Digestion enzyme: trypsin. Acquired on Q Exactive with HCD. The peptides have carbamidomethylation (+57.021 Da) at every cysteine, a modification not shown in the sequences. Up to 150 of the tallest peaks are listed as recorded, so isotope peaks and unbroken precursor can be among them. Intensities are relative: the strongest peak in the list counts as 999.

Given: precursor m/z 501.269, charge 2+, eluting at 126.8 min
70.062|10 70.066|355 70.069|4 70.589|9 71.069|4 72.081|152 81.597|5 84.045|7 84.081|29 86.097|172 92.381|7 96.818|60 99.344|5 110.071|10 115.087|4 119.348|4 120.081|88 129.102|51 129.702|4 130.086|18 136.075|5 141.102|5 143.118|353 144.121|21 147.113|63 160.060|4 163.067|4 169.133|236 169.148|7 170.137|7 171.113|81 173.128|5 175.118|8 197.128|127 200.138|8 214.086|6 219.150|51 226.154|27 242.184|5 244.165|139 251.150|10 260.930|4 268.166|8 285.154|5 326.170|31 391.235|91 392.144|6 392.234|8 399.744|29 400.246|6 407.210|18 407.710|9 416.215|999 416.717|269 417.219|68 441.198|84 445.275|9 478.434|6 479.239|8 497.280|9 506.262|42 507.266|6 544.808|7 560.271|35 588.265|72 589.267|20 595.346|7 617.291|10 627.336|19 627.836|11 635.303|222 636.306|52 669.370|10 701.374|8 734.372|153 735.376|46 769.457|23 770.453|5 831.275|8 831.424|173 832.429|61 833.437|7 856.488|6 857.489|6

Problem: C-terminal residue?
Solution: Lysine, i.e. K.

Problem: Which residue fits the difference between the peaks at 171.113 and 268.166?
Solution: The two peaks differ by 97.053; this matches proline (P), residue mass 97.053.

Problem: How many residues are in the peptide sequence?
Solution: 9 residues.

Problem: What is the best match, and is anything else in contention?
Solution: GLPVEDFPK - secure, 99%

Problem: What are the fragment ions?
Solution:
| m/z | ion |
|---|---|
| 147.11 | y1 |
| 244.17 | y2 |
| 391.24 | y3 |
| 506.26 | y4 |
| 635.30 | y5 |
| 734.37 | y6 |
| 831.42 | y7 |
| 416.22 | y7++ |
| 171.11 | b2 |
| 268.17 | b3 |
| 129.10 | y1-H2O |
| 130.09 | y1-NH3 |
| 226.15 | y2-H2O |
| 617.29 | y5-H2O |
| 407.21 | y7-H2O++ |
| 143.12 | a2 |
| 169.13 | internal PV-CO |
| 197.13 | internal PV |
| 326.17 | internal PVE |
| 392.14 | internal EDF |
| 441.20 | internal PVED |
| 588.27 | internal PVEDF |
| 70.07 | imm. P |
| 72.08 | imm. V |
| 84.05 | imm. E-H2O |
| 84.08 | imm. K-NH3 |
| 86.10 | imm. L/I |
| 120.08 | imm. F |
| 71.07 | imm. P isotope |
| 144.12 | a2 isotope |
| 170.14 | internal PV-CO isotope |
| 392.23 | y3 isotope |
| 407.71 | y7-H2O++ isotope |
| 416.72 | y7++ isotope |
| 417.22 | y7++ 2nd isotope |
| 589.27 | internal PVEDF isotope |
| 636.31 | y5 isotope |
| 735.38 | y6 isotope |
| 832.43 | y7 isotope |
| 833.44 | y7 2nd isotope |
Probable second peptide in the scan: VFM(+15.99)LHSPQVANIK [z=3] - y4 445.28, b4 507.27, y7 769.46, y8 856.49